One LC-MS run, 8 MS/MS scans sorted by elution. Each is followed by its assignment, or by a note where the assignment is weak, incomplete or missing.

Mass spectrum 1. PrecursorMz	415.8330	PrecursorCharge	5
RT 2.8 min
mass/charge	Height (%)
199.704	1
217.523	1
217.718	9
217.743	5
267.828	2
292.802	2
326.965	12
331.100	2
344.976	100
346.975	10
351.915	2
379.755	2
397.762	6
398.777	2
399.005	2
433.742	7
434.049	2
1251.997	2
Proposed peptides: no reliable match

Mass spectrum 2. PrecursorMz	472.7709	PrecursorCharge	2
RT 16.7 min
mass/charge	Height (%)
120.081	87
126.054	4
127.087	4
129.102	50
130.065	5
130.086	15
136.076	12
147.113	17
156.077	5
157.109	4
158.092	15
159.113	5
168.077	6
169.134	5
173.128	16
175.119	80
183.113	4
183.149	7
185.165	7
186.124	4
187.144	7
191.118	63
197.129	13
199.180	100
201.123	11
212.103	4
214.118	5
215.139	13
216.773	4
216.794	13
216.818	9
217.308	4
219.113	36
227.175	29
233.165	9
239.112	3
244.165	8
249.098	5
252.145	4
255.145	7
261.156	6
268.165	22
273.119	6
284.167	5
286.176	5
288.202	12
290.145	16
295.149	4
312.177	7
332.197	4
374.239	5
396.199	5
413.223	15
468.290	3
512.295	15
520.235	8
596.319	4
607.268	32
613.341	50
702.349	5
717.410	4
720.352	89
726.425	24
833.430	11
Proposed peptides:
1. AFITVTHR (confidence 95%)
Modified residues: none
Molecular formula: C43H69N13O11
Taxon: Mus musculus
Residues whose order the peaks leave open: A1-F2
Assignments: 120.08 is imm. F, 157.11 is y(1)-H2O, 158.09 is y(1)-NH3, 175.12 is y(1), 191.12 is a(2), 219.11 is b(2), 295.15 is y(2)-NH3, 312.18 is y(2), 332.20 is b(3), 396.20 is y(3)-NH3, 413.22 is y(3), 512.30 is y(4), 596.32 is y(5)-NH3, 613.34 is y(5), 726.43 is y(6)

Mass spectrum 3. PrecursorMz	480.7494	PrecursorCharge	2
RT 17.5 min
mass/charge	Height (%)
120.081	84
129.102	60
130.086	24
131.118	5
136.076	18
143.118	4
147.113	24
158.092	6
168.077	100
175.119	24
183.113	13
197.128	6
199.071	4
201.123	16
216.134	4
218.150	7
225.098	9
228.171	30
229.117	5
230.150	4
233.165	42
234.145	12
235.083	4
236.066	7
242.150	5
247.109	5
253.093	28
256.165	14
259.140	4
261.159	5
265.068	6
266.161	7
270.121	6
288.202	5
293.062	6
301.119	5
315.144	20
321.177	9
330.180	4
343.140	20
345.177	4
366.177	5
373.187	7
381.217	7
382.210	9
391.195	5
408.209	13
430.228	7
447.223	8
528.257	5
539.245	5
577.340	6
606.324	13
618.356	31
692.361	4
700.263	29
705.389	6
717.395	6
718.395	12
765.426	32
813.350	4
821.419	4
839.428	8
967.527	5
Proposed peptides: unassigned

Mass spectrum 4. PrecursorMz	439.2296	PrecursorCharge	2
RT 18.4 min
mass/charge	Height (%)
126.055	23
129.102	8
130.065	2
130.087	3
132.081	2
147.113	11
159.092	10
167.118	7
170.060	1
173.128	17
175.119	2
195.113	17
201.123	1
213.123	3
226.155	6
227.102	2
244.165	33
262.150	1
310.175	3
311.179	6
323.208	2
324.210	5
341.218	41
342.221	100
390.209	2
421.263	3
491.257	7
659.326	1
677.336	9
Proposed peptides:
1. SLWTQSR (confidence 90%)
Modified residues: none
Molecular formula: C38H60N12O12
Taxon: Mus musculus
Residues whose order the peaks leave open: S1-L2
Assignments: 159.09 is imm. W, 173.13 is a(2), 175.12 is y(1), 201.12 is b(2), 262.15 is y(2), 390.21 is y(3), 491.26 is y(4), 659.33 is y(5)-H2O, 677.34 is y(5)

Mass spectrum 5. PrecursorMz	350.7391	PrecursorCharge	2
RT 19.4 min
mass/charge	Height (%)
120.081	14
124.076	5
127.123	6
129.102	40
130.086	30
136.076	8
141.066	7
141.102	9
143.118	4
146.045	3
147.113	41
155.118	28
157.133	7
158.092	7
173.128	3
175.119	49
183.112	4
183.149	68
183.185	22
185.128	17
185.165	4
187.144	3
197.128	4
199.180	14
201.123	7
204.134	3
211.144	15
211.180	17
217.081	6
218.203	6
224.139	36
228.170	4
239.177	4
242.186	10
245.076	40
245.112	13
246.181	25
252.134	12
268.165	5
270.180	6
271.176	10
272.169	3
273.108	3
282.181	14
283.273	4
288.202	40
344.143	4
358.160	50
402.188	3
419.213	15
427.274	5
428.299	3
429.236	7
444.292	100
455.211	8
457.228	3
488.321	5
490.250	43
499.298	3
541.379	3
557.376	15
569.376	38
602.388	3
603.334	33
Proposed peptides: none found

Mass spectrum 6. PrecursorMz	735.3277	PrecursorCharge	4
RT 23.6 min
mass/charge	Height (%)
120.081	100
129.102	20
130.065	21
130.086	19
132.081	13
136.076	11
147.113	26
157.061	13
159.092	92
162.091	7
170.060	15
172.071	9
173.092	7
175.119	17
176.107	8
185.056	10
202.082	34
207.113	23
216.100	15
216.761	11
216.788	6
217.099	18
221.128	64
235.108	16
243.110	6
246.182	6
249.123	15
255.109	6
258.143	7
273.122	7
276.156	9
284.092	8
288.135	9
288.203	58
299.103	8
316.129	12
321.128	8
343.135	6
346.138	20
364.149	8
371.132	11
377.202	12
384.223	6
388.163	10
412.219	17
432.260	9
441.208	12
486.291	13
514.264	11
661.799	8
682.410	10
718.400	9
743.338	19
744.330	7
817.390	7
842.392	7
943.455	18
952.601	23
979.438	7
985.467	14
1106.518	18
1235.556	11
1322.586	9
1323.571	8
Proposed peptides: none found

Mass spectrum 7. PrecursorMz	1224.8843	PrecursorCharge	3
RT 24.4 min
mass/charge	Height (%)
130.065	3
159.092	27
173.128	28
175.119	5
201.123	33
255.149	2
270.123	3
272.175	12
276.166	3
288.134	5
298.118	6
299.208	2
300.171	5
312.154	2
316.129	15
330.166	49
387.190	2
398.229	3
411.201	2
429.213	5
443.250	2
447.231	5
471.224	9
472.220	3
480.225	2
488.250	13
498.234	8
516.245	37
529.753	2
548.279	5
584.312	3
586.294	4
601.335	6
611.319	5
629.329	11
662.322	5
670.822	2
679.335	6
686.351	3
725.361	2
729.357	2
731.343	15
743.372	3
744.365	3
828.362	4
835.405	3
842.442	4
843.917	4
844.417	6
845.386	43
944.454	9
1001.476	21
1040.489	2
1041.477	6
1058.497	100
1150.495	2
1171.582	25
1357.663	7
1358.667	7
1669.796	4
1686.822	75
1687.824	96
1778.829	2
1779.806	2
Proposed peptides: unassigned

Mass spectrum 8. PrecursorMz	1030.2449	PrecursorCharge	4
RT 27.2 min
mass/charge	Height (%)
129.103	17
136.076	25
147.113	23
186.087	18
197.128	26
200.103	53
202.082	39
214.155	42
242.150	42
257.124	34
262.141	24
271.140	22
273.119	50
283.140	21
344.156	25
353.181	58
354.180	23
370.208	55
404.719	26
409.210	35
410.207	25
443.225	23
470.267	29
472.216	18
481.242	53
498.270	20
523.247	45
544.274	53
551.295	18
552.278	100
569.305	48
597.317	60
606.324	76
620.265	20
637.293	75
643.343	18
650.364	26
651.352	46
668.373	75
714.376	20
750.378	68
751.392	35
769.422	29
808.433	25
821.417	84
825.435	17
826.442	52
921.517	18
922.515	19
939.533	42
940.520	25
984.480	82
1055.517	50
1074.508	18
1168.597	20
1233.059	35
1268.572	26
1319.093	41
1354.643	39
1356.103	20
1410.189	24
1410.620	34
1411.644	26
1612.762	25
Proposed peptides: unassigned

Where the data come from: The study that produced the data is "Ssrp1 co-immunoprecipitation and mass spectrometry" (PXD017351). Sample origin: Mus musculus. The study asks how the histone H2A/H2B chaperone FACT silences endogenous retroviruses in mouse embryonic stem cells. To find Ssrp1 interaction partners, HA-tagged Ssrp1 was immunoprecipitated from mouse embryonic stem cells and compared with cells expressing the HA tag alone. Anti-HA magnetic bead immunoprecipitation from cell lysates, SDS elution, SDS-PAGE, digestion and labelling; EASY-nLC 1200 coupled to Q Exactive HF-X; searched with Proteome Discoverer 2.2. Sample conditions: strain: E14 embryonic stem cells; material: cells; treatment: control: 3HA tag only (empty pCAG-3HA); extract: anti-HA immunoprecipitation. The digestion used trypsin. Frag. method: HCD.